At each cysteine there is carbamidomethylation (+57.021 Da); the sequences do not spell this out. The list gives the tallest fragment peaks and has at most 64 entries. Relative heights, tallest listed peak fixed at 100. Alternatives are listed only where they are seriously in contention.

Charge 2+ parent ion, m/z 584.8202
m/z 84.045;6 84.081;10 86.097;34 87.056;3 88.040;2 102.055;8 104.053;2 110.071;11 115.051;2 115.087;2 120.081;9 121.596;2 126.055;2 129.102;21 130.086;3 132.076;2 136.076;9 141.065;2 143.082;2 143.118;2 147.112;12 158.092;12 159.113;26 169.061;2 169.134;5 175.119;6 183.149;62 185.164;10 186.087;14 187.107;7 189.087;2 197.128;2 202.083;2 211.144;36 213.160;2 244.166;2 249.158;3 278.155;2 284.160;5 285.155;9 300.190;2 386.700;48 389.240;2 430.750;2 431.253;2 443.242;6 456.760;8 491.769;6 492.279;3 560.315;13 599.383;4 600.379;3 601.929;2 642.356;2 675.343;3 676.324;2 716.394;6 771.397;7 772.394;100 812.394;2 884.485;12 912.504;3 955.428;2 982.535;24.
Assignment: SVPLPDSAQVR
ID confidence: 99%
Chemical formula: C50H85N15O17
Share of listed intensity explained: 65%
Bond coverage: 6 of 10
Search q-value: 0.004
Protein match: Putative NAD(P)H nitroreductase (FRAAL0061, Q0RUJ5)
Location: 133-143
Organism: Frankia alni
Peak annotations:
mz,ion
84.05,immonium Q-NH3
86.10,immonium L/I
88.04,immonium D
158.09,y1-NH3
159.11,a2
169.13,internal VP-CO
175.12,y1
183.15,internal PL-CO
187.11,b2
197.13,internal VP
211.14,internal PL
284.16,b3
386.70,y7^2
443.24,y8^2
491.77,y9^2
560.32,y5
675.34,y6
772.39,y7
982.54,y9

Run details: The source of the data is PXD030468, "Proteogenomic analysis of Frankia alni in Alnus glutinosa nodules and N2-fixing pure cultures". Sample origin: Frankia alni. Recorded for this sample: strain: ACN14a. Proteolytic enzyme: trypsin. Acquired on Q Exactive HF.